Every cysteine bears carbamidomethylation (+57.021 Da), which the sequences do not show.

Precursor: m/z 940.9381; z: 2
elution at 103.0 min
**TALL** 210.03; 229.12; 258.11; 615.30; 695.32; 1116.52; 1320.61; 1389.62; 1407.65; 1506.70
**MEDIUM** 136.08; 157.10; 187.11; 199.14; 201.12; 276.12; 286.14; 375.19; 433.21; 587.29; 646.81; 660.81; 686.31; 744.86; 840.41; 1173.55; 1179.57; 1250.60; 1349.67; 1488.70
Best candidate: ASYVGHPQFEGFSVVEGA (high)
Mods: none
Intensity explained: 80%
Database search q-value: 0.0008
Neutral mass: 1879.862 Da
Annotated peaks: y3 +EGA 276.12, y4 +V 375.19, b6 615.30, b8 +PQ 840.41, b10 +FE 1116.52, b11 +G 1173.55, b12 +F 1320.61, b12(2+) 660.81, b13 +S 1407.65, b14 +V 1506.70, y3-H2O 258.11, b13-H2O 1389.62, b13-H2O(2+) 695.32, b14-H2O 1488.70, b14-H2O(2+) 744.86, VG internal 157.10, SV internal 187.11, VV internal 199.14, VE-CO internal 201.12, VE internal 229.12, VEG internal 286.14, imm(Y) 136.08

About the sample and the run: Proteolysis: trypsin. Acquisition instrument: Q Exactive.